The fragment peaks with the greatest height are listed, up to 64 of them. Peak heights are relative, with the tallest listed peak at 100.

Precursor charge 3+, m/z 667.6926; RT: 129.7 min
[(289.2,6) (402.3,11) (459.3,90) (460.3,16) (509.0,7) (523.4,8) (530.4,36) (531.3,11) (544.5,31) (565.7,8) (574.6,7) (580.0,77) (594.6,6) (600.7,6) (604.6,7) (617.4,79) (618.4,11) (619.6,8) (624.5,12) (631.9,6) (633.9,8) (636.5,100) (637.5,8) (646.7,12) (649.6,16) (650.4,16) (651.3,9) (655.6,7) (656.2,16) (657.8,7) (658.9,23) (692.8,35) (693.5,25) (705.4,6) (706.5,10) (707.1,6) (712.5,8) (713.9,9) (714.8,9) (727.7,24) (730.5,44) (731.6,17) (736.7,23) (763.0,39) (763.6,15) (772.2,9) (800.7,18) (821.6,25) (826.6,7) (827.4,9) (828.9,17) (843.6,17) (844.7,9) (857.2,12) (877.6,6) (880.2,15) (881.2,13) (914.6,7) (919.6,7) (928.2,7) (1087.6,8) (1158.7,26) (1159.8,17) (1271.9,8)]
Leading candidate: FIVTLC[+47.9847]HGPAALLSAGINR
Probability: 0.45
Next best: FIVTLC[+47.9847]HGPAALLSAGLNR, 0.45
The I/L forms fit the peaks equally well.
Precursor neutral mass: 2000.056 Da
Annotated peaks (first sequence):
[(289.2,6)[y2] (402.3,11)[y3] (459.3,90)[y4] (460.3,16)[?] (509.0,7)[b9^2+] (523.4,8)[?] (530.4,36)[y5] (531.3,11)[y5 isotope] (544.5,31)[b10^2+] (565.7,8)[?] (574.6,7)[b5] (580.0,77)[b11^2+] (594.6,6)[?] (600.7,6)[?] (604.6,7)[?] (617.4,79)[y6] (618.4,11)[y6 isotope] (619.6,8)[?] (624.5,12)[?] (631.9,6)[?] (633.9,8)[?] (636.5,100)[b12^2+] (637.5,8)[?] (646.7,12)[?] (649.6,16)[?] (650.4,16)[?] (651.3,9)[?] (655.6,7)[?] (656.2,16)[?] (657.8,7)[?] (658.9,23)[?] (692.8,35)[b13^2+] (693.5,25)[?] (705.4,6)[y14-H2O^2+] (706.5,10)[?] (707.1,6)[?] (712.5,8)[y7-H2O] (713.9,9)[?] (714.8,9)[y14^2+] (727.7,24)[?] (730.5,44)[y7] (731.6,17)[y7 isotope] (736.7,23)[b14^2+] (763.0,39)[b15-H2O^2+] (763.6,15)[?] (772.2,9)[b15^2+] (800.7,18)[b16^2+] (821.6,25)[y16^2+] (826.6,7)[y8-NH3] (827.4,9)[?] (828.9,17)[?] (843.6,17)[y8] (844.7,9)[y8 isotope] (857.2,12)[b17^2+] (877.6,6)[?] (880.2,15)[?] (881.2,13)[?] (914.6,7)[y9] (919.6,7)[b8] (928.2,7)[?] (1087.6,8)[b10] (1158.7,26)[b11] (1159.8,17)[b11 isotope] (1271.9,8)[b12]]

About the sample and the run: The sample was prepared from Staphylococcus aureus subsp. aureus str. Newman. Sample conditions: strain: Newman; material: cells; medium: chemically defined medium without methionine; treatment: methionine addition after methionine deprivation; dose: 10 mM methionine; time: 60 min after methionine addition; method: Orbitrap Elite, label-free. Protease: trypsin. Fragmentation type: CID. Low-resolution MS/MS; allow 0.5 m/z on fragment masses.